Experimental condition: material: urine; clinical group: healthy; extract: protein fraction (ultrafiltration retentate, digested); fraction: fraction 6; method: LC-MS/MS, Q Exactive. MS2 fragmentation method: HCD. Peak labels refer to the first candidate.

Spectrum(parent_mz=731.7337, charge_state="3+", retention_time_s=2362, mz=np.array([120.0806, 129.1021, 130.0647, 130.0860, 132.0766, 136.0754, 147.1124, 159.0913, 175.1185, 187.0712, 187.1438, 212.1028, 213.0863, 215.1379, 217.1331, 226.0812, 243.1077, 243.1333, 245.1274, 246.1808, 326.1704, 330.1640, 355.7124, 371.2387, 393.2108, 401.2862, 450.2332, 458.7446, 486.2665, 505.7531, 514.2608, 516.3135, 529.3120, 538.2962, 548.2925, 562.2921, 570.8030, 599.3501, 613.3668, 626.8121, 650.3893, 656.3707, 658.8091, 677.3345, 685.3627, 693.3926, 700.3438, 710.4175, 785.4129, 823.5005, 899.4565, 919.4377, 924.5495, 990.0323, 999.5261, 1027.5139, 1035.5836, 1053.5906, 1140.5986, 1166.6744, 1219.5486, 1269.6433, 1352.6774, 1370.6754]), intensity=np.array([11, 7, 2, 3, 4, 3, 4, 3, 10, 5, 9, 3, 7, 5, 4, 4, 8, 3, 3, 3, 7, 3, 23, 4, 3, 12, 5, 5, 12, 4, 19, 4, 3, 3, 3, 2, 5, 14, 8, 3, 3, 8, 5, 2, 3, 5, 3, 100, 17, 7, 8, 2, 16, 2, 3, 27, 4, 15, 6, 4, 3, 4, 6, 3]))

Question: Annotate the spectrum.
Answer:
m/z 175.1185: y1
m/z 401.2862: y3
m/z 516.3135: y4
m/z 613.3668: y5
m/z 710.4175: y6
m/z 355.7124: y6²⁺
m/z 823.5005: y7
m/z 924.5495: y8
m/z 1053.5906: y9
m/z 1166.6744: y10
m/z 371.2387: b3
m/z 486.2665: b4
m/z 599.3501: b5
m/z 656.3707: b6
m/z 785.4129: b7
m/z 393.2108: b7²⁺
m/z 899.4565: b8
m/z 450.2332: b8²⁺
m/z 1027.5139: b9
m/z 514.2608: b9²⁺
m/z 1140.5986: b10
m/z 570.8030: b10²⁺
m/z 1269.6433: b11
m/z 693.3926: y6-NH3
m/z 1035.5836: y9-H2O
m/z 562.2921: b10-NH3²⁺
m/z 626.8121: b11-NH3²⁺
m/z 1352.6774: b12-H2O
m/z 677.3345: b12-NH3²⁺
m/z 999.5261: a9
m/z 187.0712: internal GE
m/z 187.1438: internal TL-CO
m/z 213.0863: internal PD
m/z 215.1379: internal TL
m/z 243.1077: internal NQ
m/z 243.1333: internal LE
m/z 326.1704: internal PDL
m/z 330.1640: internal TLD

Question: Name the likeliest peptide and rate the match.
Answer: RTLDLGENQLETLPPDLLR (0.99)

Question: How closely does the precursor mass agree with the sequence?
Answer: Expected m/z 731.7340; deviation -0.4 ppm.